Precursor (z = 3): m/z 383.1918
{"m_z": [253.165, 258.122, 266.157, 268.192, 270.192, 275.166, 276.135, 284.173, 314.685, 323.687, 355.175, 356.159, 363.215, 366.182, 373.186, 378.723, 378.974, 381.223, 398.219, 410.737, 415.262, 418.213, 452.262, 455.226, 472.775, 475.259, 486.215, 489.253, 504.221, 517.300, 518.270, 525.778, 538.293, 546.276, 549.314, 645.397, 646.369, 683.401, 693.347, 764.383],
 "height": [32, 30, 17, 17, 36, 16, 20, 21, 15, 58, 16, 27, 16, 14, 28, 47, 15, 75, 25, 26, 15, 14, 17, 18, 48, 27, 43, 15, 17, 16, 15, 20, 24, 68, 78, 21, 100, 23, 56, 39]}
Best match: PAGSAAFYHAR
Confidence in the match: likely
Neutral mass: 1146.554 Da
Annotation: 366.182 [b5-H2O], 418.213 [y7²⁺], 455.226 [b6], 546.276 [y4], 693.347 [y5], 764.383 [y6]

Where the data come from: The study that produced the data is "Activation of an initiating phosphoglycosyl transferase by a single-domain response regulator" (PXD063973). Material from Myxococcus xanthus DK 1622 was analysed. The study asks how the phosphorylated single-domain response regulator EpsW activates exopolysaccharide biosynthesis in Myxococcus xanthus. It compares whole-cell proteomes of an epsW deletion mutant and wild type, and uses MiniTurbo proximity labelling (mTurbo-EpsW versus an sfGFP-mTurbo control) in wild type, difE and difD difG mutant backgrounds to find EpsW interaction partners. Sample conditions: strain: DK1622 background; material: cells. Protein digestion was performed with trypsin. MS2 spectra: HCD, acquired on Orbitrap Exploris 480.